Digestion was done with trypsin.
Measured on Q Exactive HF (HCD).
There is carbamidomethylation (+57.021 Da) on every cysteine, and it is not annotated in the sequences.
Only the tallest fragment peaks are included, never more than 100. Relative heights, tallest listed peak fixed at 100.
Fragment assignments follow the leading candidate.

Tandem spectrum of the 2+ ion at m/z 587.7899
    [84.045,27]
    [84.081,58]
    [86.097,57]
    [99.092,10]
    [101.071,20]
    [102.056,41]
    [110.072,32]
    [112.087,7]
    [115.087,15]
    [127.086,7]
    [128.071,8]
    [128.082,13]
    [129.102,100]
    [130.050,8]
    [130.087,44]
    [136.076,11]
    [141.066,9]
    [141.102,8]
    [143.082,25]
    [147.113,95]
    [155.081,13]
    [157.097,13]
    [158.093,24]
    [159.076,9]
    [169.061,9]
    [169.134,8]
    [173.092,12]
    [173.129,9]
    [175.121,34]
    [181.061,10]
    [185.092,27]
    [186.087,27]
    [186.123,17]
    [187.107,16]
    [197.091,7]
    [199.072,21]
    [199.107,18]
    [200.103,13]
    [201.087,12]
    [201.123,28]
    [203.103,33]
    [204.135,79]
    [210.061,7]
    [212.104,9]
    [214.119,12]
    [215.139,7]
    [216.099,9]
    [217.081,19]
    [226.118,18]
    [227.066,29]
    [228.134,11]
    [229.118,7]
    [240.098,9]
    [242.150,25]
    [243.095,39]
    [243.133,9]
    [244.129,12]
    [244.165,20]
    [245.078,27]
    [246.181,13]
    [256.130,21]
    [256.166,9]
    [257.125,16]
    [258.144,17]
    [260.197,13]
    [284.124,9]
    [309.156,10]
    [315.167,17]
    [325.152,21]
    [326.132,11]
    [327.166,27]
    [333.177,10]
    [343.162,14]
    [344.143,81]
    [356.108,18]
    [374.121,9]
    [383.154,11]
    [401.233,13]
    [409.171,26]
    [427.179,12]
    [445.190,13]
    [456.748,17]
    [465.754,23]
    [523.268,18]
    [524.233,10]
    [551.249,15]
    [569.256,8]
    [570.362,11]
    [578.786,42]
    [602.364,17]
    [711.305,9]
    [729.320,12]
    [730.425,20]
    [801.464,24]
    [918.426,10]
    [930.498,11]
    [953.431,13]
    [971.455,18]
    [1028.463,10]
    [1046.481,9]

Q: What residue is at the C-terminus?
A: The residue is lysine (K).

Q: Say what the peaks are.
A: y1 +K 147.113, y2 +G 204.135, y3 +E 333.177, y5 +RI 602.364, y6 +Q 730.425, y7 +A 801.464, y7 2+ 401.233, y8 +E 930.498, y8 2+ 465.754, y9 2+ +D 523.268, b2 +ED 245.078, b3 +E 374.121, b6 +AQR 729.320, b8 +IE 971.455, b9 +G 1028.463, y1-H2O 129.102, y1-NH3 130.087, y2-H2O 186.123, y2-NH3 187.107, y3-H2O 315.167, y8-H2O 2+ 456.748, b2-H2O 227.066, b3-H2O 356.108, b6-H2O 711.305, b8-H2O 953.431, a1 102.056, a2 217.081, parent-H2O 2+ 578.786, immonium E-H2O 84.045, immonium K-NH3 84.081, immonium L/I 86.097, immonium Q 101.071, immonium R-NH3 112.087

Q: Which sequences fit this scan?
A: EDEAQRIEGK
Probability correct: 99%

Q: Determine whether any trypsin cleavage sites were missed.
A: 1 (after R6).

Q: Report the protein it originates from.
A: Protein kinase C-like 2 (pkc-2, P90980, Caenorhabditis elegans), residues 11 to 20.